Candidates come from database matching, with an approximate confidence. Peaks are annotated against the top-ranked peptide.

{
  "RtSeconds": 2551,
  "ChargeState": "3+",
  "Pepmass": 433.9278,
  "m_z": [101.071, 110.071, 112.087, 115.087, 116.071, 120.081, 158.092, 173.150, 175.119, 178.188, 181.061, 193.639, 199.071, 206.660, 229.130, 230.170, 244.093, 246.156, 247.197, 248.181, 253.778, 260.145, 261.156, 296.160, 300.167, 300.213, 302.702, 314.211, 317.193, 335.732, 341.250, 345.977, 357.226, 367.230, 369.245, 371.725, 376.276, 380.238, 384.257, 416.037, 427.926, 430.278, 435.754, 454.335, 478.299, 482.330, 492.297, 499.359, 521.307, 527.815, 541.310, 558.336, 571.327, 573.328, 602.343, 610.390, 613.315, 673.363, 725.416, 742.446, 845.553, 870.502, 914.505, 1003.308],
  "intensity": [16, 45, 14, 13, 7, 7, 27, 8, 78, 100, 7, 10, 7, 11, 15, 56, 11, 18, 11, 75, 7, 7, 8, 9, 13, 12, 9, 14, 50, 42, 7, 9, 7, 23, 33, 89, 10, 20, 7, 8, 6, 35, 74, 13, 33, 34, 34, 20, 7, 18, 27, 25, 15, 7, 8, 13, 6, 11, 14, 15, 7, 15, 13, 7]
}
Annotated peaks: 175.12 (y1), 246.16 (y2), 317.19 (y3), 430.28 (y4), 558.34 (y5), 673.36 (y6), 914.51 (y8), 193.64 (b1++), 499.36 (b2), 314.21 (b3++), 742.45 (b4), 371.73 (b4++), 870.50 (b5), 435.75 (b5++), 492.30 (b6++), 527.82 (b7++), 158.09 (y1-NH3), 229.13 (y2-NH3), 300.17 (y3-NH3), 541.31 (y5-NH3), 482.33 (b2-NH3), 610.39 (b3-NH3), 725.42 (b4-NH3), 427.93 (parent-H2O+++), 244.09 (internal QD), 101.07 (immonium Q), 112.09 (immonium R-NH3), 230.17 (whole tag)
Call: (tmt)-RLQDQLAAR
Conf.: almost certain, 99%
Molecular formula: C52[13C]4H99N18[15N]O16
Monoisotopic mass: 1298.7622 Da
Mass error: -0.5 ppm
Matched intensity: 56%
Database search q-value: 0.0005
Source protein: TNFAIP3-interacting protein 2 (TNIP2, Q8NFZ5)
Position in protein: 33-41
Protein's organism: Homo sapiens
Measured neutral mass: 1298.762 Da
Residues whose order the peaks leave open: none

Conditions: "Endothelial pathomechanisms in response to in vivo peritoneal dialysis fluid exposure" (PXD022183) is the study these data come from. The sample derives from Homo sapiens. The proteins had been digested by trypsin. Peptides were fragmented with HCD and the spectra were recorded on Q Exactive.